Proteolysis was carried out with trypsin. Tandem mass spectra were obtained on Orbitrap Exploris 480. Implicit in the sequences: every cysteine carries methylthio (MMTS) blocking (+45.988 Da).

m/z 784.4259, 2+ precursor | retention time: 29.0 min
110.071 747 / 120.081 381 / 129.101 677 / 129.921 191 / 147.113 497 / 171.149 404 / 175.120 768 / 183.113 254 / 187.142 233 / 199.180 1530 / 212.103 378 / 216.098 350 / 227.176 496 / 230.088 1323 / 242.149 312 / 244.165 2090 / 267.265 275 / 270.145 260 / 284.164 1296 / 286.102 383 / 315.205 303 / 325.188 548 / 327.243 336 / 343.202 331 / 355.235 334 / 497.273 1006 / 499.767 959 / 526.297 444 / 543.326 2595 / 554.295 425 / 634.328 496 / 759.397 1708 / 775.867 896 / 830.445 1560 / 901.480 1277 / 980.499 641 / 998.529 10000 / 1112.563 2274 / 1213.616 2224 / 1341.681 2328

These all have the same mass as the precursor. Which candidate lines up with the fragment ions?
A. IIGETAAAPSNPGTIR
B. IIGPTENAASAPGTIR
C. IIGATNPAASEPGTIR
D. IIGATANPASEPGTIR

C, namely IIGATNPAASEPGTIR. In terms of matched b and y ions, the counts are 4 for A, 4 for B, 12 for C and 9 for D.

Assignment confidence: near certain, 99%
Marked peaks:
175.120  y1
199.180  a2
212.103  int NP
216.098  int TN
227.176  b2
242.149  int IGA
327.243  a4
355.235  b4
499.767  y10^2
526.297  y5-17
543.326  y5
634.328  y13-17^2
759.397  y7
830.445  y8
901.480  y9
998.529  y10
1112.563  y11
1213.616  y12
1341.681  y14